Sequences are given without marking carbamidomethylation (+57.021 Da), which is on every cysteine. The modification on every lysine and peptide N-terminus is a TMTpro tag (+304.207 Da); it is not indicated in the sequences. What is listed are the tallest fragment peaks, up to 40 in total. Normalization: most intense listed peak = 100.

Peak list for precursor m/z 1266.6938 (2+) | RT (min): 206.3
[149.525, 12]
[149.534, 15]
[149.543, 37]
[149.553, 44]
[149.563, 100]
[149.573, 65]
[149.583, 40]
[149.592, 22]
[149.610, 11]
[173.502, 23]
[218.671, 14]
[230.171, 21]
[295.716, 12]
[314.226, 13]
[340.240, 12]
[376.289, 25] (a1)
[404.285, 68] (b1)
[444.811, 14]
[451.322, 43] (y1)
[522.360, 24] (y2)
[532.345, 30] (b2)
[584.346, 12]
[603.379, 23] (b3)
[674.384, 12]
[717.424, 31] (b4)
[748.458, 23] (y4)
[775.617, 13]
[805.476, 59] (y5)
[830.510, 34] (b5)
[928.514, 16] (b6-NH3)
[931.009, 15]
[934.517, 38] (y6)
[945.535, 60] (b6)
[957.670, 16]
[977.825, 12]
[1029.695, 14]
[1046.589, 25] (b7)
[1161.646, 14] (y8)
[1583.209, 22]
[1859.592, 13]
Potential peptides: {"VQANLDTPDINIEGPEAK": "99%"}
Precursor mass error: +0.1 ppm | Share of listed intensity explained: 47% | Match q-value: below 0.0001 | Protein: AHNAK nucleoprotein (Ahnak, E9Q616) | Protein's organism: Mus musculus | Order not shown by the fragments: P8-I10, N11-I12, P15-E16

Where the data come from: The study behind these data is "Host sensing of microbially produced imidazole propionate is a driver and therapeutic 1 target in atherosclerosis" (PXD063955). The biological source of the sample is Mus musculus. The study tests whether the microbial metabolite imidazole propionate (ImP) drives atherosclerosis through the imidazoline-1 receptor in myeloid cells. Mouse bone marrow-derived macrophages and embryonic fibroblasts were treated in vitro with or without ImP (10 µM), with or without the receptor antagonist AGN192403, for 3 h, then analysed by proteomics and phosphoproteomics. Proteolysis was carried out with trypsin. Fragment spectra were generated by HCD and measured on Orbitrap Fusion.